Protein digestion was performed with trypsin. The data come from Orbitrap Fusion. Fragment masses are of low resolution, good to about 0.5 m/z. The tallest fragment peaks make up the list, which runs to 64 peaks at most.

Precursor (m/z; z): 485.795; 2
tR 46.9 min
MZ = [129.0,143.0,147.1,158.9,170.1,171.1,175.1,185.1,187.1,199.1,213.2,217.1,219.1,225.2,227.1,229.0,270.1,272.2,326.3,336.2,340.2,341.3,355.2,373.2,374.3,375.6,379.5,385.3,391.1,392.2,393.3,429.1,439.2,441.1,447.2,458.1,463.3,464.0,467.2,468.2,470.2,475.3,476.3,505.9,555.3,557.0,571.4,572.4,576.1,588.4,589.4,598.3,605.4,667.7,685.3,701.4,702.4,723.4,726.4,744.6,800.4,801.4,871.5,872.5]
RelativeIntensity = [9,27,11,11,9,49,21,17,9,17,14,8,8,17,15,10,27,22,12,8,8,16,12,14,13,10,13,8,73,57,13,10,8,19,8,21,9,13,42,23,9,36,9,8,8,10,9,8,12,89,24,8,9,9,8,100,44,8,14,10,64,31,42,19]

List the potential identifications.
VAVILWNR
Probability: 99%

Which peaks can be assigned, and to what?
701.4 is y5, 588.4 is y4, 800.4 is y6, 171.1 is b2, 702.4 is y5 13C, 871.5 is y7, 475.3 is y3, 801.4 is y6 13C, 143.0 is a2, 270.1 is b3, 589.4 is y4 13C, 175.1 is y1, 872.5 is y7 13C, 158.9 is Imm-W, 476.3 is y3 13C

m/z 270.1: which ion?
It is b3 at m/z 270.1: the first 3 residues (VAV), charge 1+.

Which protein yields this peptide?
Alpha-galactosidase 2 (AGAL2, Q8RX86), residues 330 to 337; the same sequence is also encoded elsewhere (other genes: 3).

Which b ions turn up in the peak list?
b2 and b3.